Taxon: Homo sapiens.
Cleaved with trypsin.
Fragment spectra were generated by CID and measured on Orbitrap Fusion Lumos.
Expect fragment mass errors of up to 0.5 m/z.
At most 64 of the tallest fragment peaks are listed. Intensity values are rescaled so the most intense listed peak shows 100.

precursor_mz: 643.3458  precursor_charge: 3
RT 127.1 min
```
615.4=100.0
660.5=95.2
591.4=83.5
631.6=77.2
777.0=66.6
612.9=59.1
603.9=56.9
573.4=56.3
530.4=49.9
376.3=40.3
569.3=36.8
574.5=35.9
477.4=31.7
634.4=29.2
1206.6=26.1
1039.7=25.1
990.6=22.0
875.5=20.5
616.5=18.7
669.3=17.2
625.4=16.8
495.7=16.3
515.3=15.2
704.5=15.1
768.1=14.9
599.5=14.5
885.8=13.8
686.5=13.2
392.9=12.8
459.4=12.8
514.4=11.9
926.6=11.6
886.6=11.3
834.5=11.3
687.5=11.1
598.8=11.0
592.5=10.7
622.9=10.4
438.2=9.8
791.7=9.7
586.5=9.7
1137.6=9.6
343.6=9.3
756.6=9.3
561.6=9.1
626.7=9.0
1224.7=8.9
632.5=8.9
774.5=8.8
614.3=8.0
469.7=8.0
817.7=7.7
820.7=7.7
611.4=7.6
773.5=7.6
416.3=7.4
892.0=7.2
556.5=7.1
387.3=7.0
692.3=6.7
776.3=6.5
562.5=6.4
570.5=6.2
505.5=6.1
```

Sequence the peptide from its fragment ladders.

With m/z 643.3458 and charge 3+, the precursor has a neutral mass of 1927.016 Da.

The y series goes from the C-terminus, and its starting value is water plus a proton (19.018):
y1 376.3: +357.3 = K(+229.16)
y2 477.4: +101.1 = T
y3 591.4: +114.0 = N
y4 704.5: +113.1 = L/I
y5 791.7: +87.2 = S
Taking the last y ion from MH+ leaves 1136.3 = a gap of unknown composition

b series, read from the N-terminus, starting from a proton (1.007):
b ion 416.3: +415.3 = a gap, perhaps W, or A + D, or E + G, or S + V, after taking off the terminal +229.16
b ion 515.3: +99.0 = V
b ion 776.3: +261.0 = a gap, perhaps C(+57.02) + T, or F + N, or M(+15.99) + N
b ion 875.5: +99.2 = V
b ion 990.6: +115.1 = D
b ion 1137.6: +147.0 = F
b ion 1224.7: +87.1 = S

Combined: [gap 415.3]V[gap 261.0]VDFSLNTK(+229.16). These steps give only the mass of each gap. L stands for leucine or isoleucine, which have the same mass.

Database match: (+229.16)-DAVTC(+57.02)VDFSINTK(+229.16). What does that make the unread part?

415.3 = (+229.16)-DA (calculated 415.227)
261.0 = TC(+57.02) (calculated 261.078)
Whole peptide: calculated 1927.013 Da, measured 1927.016.

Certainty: secure, 99%
Peak identities:
ion	m/z
y_1	376.3
b_2	416.3
b_6^2	438.2
y_2-H2O	459.4
y_6^2	469.7
y_2	477.4
b_7^2	495.7
b_3	515.3
b_8^2	569.3
y_3-H2O	573.4
y_3	591.4
y_3 iso1	592.5
b_9-H2O^2	603.9
b_9^2	612.9
b_10-H2O^2	660.5
b_10^2	669.3
y_4-H2O	686.5
y_4	704.5
b_12-H2O^2	768.1
y_5-H2O	773.5
y_5-NH3	774.5
b_5	776.3
b_12^2	777.0
y_5	791.7
b_6	875.5
b_7	990.6
b_8	1137.6
b_9-H2O	1206.6
b_9	1224.7